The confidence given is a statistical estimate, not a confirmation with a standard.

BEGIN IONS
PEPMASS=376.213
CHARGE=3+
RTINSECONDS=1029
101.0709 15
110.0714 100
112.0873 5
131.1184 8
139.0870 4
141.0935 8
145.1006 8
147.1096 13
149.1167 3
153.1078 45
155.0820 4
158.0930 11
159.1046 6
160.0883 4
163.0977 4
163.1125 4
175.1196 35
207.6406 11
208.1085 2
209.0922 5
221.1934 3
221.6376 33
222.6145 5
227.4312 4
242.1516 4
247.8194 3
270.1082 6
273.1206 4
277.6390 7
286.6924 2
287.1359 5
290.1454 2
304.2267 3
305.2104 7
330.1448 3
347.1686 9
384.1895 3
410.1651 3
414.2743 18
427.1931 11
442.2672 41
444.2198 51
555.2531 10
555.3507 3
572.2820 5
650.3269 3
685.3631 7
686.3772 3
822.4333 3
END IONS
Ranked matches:
  (itraq8)-HLQPGDR | 0.99
PTMs: an iTRAQ 8-plex tag on the N-terminus
Chemical formula: C41[13C]7H79N16[15N]O14
Theoretical neutral mass: 1125.6198 Da
Share of listed intensity explained: 71%
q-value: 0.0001
Peak assignments: Imm-Q = 101.07; Imm-H = 110.07; Imm-R-NH3 = 112.09; PG internal = 155.08; y1-NH3 = 158.09; y1 = 175.12; b1++ = 221.64; y4++ = 222.61; LQ internal = 242.15; PGD internal = 270.11; y2-NH3 = 273.12; y5-H2O++ = 277.64; y2 = 290.15; whole tag = 305.21; y3-NH3 = 330.14; y3 = 347.17; a1 = 414.27; y4-NH3 = 427.19; b1 = 442.27; y4 = 444.22; y5-NH3 = 555.25; b2 = 555.35; y5 = 572.28; y6 = 685.36

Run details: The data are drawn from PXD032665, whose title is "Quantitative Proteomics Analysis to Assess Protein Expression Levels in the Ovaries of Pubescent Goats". Species sampled: Capra hircus. Recorded for this sample: strain: Anhui white goat; material: ovary; itraq mix: prepubertal and pubertal ovaries. Peptides were produced with trypsin as the protease. MS used: Q Exactive HF.